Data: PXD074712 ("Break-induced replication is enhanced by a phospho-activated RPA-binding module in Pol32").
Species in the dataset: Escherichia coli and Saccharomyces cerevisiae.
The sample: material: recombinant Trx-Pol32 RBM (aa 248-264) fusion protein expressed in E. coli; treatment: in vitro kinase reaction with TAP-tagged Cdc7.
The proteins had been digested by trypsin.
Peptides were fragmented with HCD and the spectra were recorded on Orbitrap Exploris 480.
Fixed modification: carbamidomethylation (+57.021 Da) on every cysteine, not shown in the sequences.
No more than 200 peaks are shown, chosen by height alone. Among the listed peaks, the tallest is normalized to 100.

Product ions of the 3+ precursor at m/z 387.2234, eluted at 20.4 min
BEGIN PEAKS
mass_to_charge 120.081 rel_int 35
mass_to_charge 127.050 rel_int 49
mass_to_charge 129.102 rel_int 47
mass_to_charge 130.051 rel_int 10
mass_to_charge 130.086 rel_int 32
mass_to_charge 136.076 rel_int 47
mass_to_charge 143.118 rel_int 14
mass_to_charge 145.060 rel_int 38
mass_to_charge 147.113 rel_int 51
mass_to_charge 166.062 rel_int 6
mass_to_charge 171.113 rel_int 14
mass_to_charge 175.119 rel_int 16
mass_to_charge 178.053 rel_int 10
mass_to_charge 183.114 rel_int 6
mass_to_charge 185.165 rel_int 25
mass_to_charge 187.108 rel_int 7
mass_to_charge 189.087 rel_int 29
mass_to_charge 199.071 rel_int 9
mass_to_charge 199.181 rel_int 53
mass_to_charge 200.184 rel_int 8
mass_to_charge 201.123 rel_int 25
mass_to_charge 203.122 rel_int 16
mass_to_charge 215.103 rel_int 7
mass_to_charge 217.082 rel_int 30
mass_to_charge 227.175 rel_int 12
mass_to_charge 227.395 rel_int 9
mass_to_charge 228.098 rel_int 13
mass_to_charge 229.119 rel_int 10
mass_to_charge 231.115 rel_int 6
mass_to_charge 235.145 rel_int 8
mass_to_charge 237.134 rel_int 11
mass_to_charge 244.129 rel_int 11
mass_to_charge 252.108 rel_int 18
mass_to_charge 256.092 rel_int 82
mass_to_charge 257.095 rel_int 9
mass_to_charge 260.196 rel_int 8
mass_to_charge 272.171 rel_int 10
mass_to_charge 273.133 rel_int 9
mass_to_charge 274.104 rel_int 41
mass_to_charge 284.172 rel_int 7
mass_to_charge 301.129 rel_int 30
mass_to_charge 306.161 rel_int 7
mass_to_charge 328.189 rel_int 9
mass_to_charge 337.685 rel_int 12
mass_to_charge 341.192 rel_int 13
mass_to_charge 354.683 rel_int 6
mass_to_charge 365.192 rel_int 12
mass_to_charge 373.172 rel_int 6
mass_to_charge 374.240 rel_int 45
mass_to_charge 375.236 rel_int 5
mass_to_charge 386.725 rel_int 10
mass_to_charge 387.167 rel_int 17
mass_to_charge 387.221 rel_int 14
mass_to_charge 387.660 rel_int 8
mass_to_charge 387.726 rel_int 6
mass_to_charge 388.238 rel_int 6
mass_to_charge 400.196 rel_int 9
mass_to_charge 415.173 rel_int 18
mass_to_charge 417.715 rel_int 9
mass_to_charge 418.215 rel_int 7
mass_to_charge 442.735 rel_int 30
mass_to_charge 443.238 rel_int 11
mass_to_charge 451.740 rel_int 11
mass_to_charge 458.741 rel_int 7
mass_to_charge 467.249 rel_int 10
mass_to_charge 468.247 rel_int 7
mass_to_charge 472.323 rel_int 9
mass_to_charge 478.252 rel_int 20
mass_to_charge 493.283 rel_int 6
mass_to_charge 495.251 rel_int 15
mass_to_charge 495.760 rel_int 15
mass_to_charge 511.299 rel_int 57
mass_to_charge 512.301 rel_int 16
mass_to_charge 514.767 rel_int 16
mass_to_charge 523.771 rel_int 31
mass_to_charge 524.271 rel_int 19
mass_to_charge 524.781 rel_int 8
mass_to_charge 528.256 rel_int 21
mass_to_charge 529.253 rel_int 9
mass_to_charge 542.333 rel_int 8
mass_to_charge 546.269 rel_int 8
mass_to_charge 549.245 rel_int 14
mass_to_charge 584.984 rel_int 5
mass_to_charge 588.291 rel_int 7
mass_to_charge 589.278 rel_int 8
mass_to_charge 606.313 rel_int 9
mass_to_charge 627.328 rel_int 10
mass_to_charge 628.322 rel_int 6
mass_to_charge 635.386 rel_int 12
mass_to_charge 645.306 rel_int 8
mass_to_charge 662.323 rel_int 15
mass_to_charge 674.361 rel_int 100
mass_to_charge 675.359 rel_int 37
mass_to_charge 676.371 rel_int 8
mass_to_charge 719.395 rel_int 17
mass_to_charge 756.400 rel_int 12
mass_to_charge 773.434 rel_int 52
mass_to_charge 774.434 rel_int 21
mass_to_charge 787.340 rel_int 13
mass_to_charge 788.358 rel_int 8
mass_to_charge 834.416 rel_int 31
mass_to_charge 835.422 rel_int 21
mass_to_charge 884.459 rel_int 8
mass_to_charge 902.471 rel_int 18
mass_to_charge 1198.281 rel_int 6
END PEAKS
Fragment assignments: 147.113 (y1); 284.172 (y2); 341.192 (y3); 478.252 (y4); 606.313 (y5); 719.395 (y6); 834.416 (y7); 417.715 (y7^2); 467.249 (y8^2); 227.175 (b2); 129.102 (y1-H2O); 130.086 (y1-NH3); 231.115 (y4-NH3^2); 589.278 (y5-NH3); 458.741 (y8-NH3^2); 199.181 (a2); 387.221 (p^3); 200.184 (a2+i); 418.215 (y7^2+i); 835.422 (y7+i)
Proposed sequence: LLVDIQHGHK
Conf.: 0.99
Modifications: none
Theoretical neutral mass: 1158.6509 Da
Error: -2.2 ppm
Backbone bonds with an ion: 8 of 9
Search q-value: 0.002
Order taken from the database: none